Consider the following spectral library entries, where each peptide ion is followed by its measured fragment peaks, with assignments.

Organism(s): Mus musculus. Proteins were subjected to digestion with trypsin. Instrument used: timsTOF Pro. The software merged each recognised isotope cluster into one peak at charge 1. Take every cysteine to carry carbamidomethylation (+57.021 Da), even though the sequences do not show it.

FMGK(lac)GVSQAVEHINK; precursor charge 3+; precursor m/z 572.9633
<pre>
251.120 / 38 a2
398.712 / 10
480.261 / 11 y13(3+)
511.303 / 21 y4
537.256 / 21
582.816 / 11
591.319 / 97 y11(2+)
640.340 / 56 y5
692.352 / 15
739.410 / 41 y6
810.448 / 54 y7
978.474 / 18 b9
1025.538 / 65 y9
1180.612 / 17
1182.629 / 53
1381.747 / 44 y12
1420.733 / 17
1438.766 / 445 y13
1569.795 / 81 y14
1681.832 / 16
1698.859 / 49
1716.875 / 999 parent
</pre>
Confidence in the match: 0.85

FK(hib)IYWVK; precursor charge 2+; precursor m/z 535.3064
<pre>
231.144 / 43
334.213 / 35 a2
362.210 / 70 b2
449.220 / 30 int(YWV)
475.288 / 33 b3
525.269 / 30
526.315 / 48
538.979 / 26
562.301 / 28 int(IYWV)
595.317 / 43 y4
595.334 / 47
649.394 / 32
664.836 / 27
665.130 / 15
675.402 / 32
678.108 / 46
681.356 / 28
686.441 / 26
708.407 / 611 y5
712.361 / 25
720.412 / 23
796.441 / 22 a5
797.428 / 38
798.453 / 32
824.433 / 22 b5
859.534 / 20
904.528 / 20
905.537 / 31
922.543 / 242 y6
923.520 / 19 b6
924.540 / 18
1069.608 / 999 parent
</pre>
Confidence in the match: 0.90